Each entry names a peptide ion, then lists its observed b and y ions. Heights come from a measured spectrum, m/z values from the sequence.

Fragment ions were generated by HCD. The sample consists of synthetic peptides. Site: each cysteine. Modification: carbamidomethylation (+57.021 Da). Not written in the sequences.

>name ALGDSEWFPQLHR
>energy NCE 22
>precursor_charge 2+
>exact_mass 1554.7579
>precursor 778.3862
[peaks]
175.1190 = 1600 "y1"
185.1284 = 600 "b2"
242.1499 = 100 "b3"
312.1779 = 1801 "y2"
357.1768 = 800 "b4"
425.2619 = 800 "y3"
444.2089 = 500 "b5"
553.3205 = 100 "y4"
573.2515 = 1200 "b6"
600.3015 = 2100 "y9++"
650.3733 = 10000 "y5"
657.8149 = 600 "y10++"
686.3256 = 4199 "y11++"
742.8677 = 800 "y12++"
759.3308 = 2200 "b7"
797.4417 = 5498 "y6"
906.3992 = 3301 "b8"
983.5210 = 2800 "y7"
1003.4520 = 200 "b9"
1112.5636 = 700 "y8"
1199.5956 = 700 "y9"
1244.5946 = 500 "b11"
1371.6440 = 700 "y11"
1381.6536 = 700 "b12"
$$$$

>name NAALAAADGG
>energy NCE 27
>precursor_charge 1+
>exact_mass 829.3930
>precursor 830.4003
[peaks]
186.0873 = 2600 "b2"
248.0877 = 800 "y3"
257.1244 = 8999 "b3"
319.1248 = 800 "y4"
370.2085 = 8301 "b4"
390.1619 = 1500 "y5"
441.2456 = 10000 "b5"
461.1991 = 3701 "y6"
512.2827 = 8901 "b6"
574.2831 = 2000 "y7"
583.3198 = 3999 "b7"
645.3203 = 900 "y8"
698.3468 = 2400 "b8"
755.3682 = 700 "b9"
$$$$

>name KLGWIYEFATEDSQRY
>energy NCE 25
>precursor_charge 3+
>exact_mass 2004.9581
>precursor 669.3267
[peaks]
182.0812 = 1899 "y1"
242.1863 = 300 "b2"
334.6536 = 200 "y5++"
338.1823 = 1400 "y2"
381.2209 = 200 "b6++"
399.1748 = 500 "y6++"
445.7422 = 1100 "b7++"
449.6987 = 3999 "y7++"
466.2408 = 1400 "y3"
485.2173 = 900 "y8++"
485.2871 = 900 "b4"
519.2764 = 800 "b8++"
553.2729 = 3601 "y4"
554.7949 = 1000 "b9++"
558.7515 = 800 "y9++"
598.3712 = 2300 "b5"
605.3188 = 1801 "b10++"
623.2728 = 100 "y10++"
668.2998 = 10000 "y5"
704.8044 = 200 "y11++"
727.3535 = 500 "b12++"
761.4344 = 1400 "b6"
770.8696 = 300 "b13++"
797.3424 = 6099 "y6"
890.4771 = 5098 "b7"
898.3901 = 7300 "y7"
912.9494 = 1500 "b15++"
969.4272 = 2000 "y8"
1037.5455 = 3101 "b8"
1108.5826 = 3301 "b9"
1116.4956 = 600 "y9"
1209.6302 = 600 "b10"
1245.5382 = 100 "y10"
$$$$

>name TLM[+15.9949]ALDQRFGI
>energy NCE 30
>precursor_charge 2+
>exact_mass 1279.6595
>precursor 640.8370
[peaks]
132.1019 = 3000 "y1"
189.1234 = 2200 "y2"
215.1390 = 3999 "b2"
362.1744 = 3301 "b3"
433.2115 = 3201 "b4"
492.2929 = 2000 "y4"
533.7711 = 3999 "y9++"
590.3132 = 1400 "y10++"
620.3515 = 6899 "y5"
735.3784 = 7798 "y6"
848.4625 = 6201 "y7"
919.4996 = 10000 "y8"
1066.5350 = 6499 "y9"
$$$$

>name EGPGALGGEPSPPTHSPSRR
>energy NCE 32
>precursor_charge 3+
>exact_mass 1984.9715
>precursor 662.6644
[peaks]
175.1190 = 700 "y1"
187.0713 = 200 "b2"
284.1241 = 200 "b3"
331.2201 = 100 "y2"
341.1456 = 100 "b4"
412.1827 = 500 "b5"
469.2518 = 100 "y8++"
517.7781 = 900 "y9++"
525.2667 = 300 "b6"
561.2941 = 100 "y10++"
582.2882 = 300 "b7"
609.8206 = 4600 "y11++"
674.3419 = 900 "y12++"
702.8525 = 2400 "y13++"
731.3633 = 10000 "y14++"
787.9053 = 7700 "y15++"
823.4239 = 2200 "y16++"
828.3867 = 100 "b18++"
840.4435 = 200 "y7"
851.9346 = 1600 "y17++"
900.4610 = 500 "y18++"
1034.5490 = 100 "y9"
1347.6764 = 100 "y12"
$$$$

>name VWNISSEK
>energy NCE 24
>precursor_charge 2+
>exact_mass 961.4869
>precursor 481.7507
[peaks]
147.1128 = 200 "y1"
286.1550 = 3401 "b2"
363.1874 = 300 "y3"
400.1979 = 900 "b3"
432.2165 = 900 "y7++"
450.2195 = 1400 "y4"
513.2820 = 100 "b4"
563.3035 = 1300 "y5"
677.3464 = 10000 "y6"
863.4258 = 3101 "y7"
$$$$

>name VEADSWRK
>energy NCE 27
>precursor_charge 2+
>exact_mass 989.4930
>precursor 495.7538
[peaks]
147.1128 = 600 "y1"
229.1183 = 5400 "b2"
300.1554 = 600 "b3"
381.6983 = 3999 "y6++"
415.1823 = 400 "b4"
422.7010 = 200 "b7++"
446.2196 = 3000 "y7++"
489.2932 = 200 "y3"
576.3253 = 2000 "y4"
691.3522 = 2000 "y5"
762.3893 = 10000 "y6"
844.3948 = 400 "b7"
891.4319 = 2400 "y7"
$$$$

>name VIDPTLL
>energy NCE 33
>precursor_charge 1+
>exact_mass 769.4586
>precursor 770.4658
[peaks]
213.1598 = 1500 "b2"
245.1860 = 2300 "y2"
328.1867 = 3000 "b3"
346.2336 = 600 "y3"
443.2864 = 10000 "y4"
526.2871 = 2600 "b5"
558.3134 = 1600 "y5"
639.3712 = 1500 "b6"
$$$$

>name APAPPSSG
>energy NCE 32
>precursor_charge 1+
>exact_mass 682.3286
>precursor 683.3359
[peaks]
169.0972 = 800 "b2"
240.1343 = 200 "b3"
337.1870 = 700 "b4"
347.1561 = 1100 "y4"
444.2089 = 10000 "y5"
515.2460 = 500 "y6"
608.3038 = 200 "b7"
612.2988 = 200 "y7"
$$$$

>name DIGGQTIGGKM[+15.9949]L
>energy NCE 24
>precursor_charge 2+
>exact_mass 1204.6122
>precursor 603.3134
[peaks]
132.1019 = 300 "y1"
229.1183 = 4299 "b2"
279.1373 = 2500 "y2"
286.1397 = 1300 "b3"
343.1612 = 1000 "b4"
407.2323 = 800 "y3"
432.2364 = 300 "y8++"
460.7471 = 300 "y9++"
464.2537 = 2200 "y4"
471.2198 = 1600 "b5"
489.2579 = 3701 "y10++"
521.2752 = 10000 "y5"
537.7661 = 2600 "b11++"
545.7999 = 600 "y11++"
572.2675 = 1899 "b6"
634.3593 = 3101 "y6"
685.3515 = 1801 "b7"
735.4069 = 3899 "y7"
742.3730 = 500 "b8"
799.3945 = 300 "b9"
863.4655 = 800 "y8"
920.4870 = 1300 "y9"
927.4894 = 1600 "b10"
977.5084 = 7202 "y10"
1074.5248 = 300 "b11"
$$$$